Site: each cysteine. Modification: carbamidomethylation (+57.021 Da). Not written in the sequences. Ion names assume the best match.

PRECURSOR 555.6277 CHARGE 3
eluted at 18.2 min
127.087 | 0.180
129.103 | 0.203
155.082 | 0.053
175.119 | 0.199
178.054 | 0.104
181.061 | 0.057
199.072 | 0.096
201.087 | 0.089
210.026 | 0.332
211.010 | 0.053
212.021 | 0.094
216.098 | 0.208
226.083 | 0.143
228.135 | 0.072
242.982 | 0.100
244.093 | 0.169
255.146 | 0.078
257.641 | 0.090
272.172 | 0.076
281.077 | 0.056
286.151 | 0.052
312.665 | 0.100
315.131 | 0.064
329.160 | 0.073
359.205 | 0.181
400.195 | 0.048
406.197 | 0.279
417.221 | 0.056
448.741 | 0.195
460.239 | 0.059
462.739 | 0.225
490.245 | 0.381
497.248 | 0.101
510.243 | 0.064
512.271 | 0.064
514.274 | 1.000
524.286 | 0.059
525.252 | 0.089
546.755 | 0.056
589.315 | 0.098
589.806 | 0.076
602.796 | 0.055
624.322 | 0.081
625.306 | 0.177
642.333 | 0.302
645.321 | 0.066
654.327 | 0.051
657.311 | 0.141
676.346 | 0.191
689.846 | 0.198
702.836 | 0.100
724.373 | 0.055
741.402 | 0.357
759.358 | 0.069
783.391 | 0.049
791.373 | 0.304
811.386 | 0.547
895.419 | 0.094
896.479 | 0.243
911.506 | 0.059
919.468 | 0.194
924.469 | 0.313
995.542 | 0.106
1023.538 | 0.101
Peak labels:
mz,ion
175.119,y1 +R
417.221,y3 +NQ
514.274,y4 +P
257.641,y4^2
642.333,y5 +Q
741.402,y6 +V
911.506,y8 +GI
510.243,b4
657.311,b5 +F
329.160,b5^2
811.386,b7 +PG
406.197,b7^2
924.469,b8 +I
462.739,b8^2
1023.538,b9 +V
512.271,b9^2
286.151,y2-17
400.195,y3-17
497.248,y4-17
625.306,y5-17
724.373,y6-17
783.391,a7
896.479,a8
995.542,a9
127.087,int(PG-28)
155.082,int(PG)
228.135,int(VQ)
Potential peptides: {"THRDFPGIVQPNQR": "almost certain"}
PTMs: none | Elemental formula: C72H113N25O21 | Monoisotopic mass: 1663.8543 Da | Share of listed intensity explained: 52% | Backbone bonds with an ion: 9 of 13 | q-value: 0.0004 | Source protein: Putative Heavy metal efflux system, membrane fusion protein (NITINOP_2329, A0A0S4KTE6) | Species: Candidatus Nitrospira | Measured neutral mass: 1663.861 Da

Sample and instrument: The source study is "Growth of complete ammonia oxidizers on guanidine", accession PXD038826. Source species: Candidatus Nitrospira inopinata. Proteolysis was carried out with trypsin. Instrument = Q Exactive HF; fragmentation = HCD.